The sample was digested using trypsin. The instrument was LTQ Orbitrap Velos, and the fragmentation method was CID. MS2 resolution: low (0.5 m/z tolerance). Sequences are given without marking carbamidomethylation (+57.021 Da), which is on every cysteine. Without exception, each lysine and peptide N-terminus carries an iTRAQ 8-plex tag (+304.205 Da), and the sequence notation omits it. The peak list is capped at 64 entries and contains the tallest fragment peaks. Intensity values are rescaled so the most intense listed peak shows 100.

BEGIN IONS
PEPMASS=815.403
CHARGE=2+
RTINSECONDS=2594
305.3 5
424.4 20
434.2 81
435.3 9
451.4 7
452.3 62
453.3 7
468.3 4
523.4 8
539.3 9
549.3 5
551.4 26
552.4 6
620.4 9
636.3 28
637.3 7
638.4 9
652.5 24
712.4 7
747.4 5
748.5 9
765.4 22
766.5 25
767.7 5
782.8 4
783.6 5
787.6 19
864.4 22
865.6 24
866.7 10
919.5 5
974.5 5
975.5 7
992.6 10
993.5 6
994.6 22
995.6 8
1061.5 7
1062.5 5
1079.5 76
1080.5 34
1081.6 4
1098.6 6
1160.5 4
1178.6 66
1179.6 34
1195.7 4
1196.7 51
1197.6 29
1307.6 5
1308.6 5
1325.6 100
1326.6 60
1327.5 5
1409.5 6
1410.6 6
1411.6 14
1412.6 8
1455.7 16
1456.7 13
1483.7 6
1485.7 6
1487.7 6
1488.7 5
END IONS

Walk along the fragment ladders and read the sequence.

Neutral precursor mass: 1628.791 Da, from m/z 815.403 at charge 2+.

From a start of water plus a proton (19.018), the y ions read from the C-terminal end:
y? 434.2: +415.2 = a stretch that the mass alone does not identify
y? 549.3: +115.1 = D
y? 636.3: +87.0 = S
y? 765.4: +129.1 = E
y? 864.4: +99.0 = V
y? 992.6: +128.2 = Q
y? 1079.5: +86.9 = S
y? 1178.6: +99.1 = V
Interval from the last y ion to the full peptide (MH+): 451.2 = F with the terminal +304.21

b series | from N-terminus | start H+ (1.007):
b1 452.3: +451.3 = F with the terminal +304.21
b2 551.4: +99.1 = V
b3 638.4: +87.0 = S
b4 766.5: +128.1 = Q
b5 865.6: +99.1 = V
b6 994.6: +129.0 = E
b7 1081.6: +87.0 = S
b8 1196.7: +115.1 = D
b? 1455.7: +259.0 = perhaps C(+57.02) + V, or M + Q (order unknown)
Spacing between the final b ion and MH+ minus water: 156.1 = R

Together the steps give FVSQVESD<gap 259.0>R, with each open stretch written as its mass.

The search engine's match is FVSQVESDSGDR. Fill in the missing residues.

259.0 Da is SGD, whose residues add up to 259.080.
The peptide's calculated mass is 1628.795 Da.

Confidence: very strong
Fragment matches: 434.2 (y4), 549.3 (y5 +D), 636.3 (y6 +S), 765.4 (y7 +E), 864.4 (y8 +V), 992.6 (y9 +Q), 1079.5 (y10 +S), 1178.6 (y11 +V), 452.3 (b1 +F), 551.4 (b2 +V), 638.4 (b3 +S), 766.5 (b4 +Q), 865.6 (b5 +V), 994.6 (b6 +E), 1081.6 (b7 +S), 1196.7 (b8 +D), 1455.7 (b11 +SGD), 747.4 (y7-H2O), 974.5 (y9-H2O), 975.5 (y9-NH3), 1061.5 (y10-H2O), 1160.5 (y11-H2O), 620.4 (b3-H2O), 748.5 (b4-H2O), 424.4 (a1), 523.4 (a2), 435.3 (y4 isotope), 453.3 (b1 isotope), 552.4 (b2 isotope), 637.3 (y6 isotope), 767.7 (b4 isotope), 866.7 (b5 isotope), 993.5 (y9 isotope), 995.6 (b6 isotope), 1080.5 (y10 isotope), 1179.6 (y11 isotope), 1197.6 (b8 isotope), 1456.7 (b11 isotope)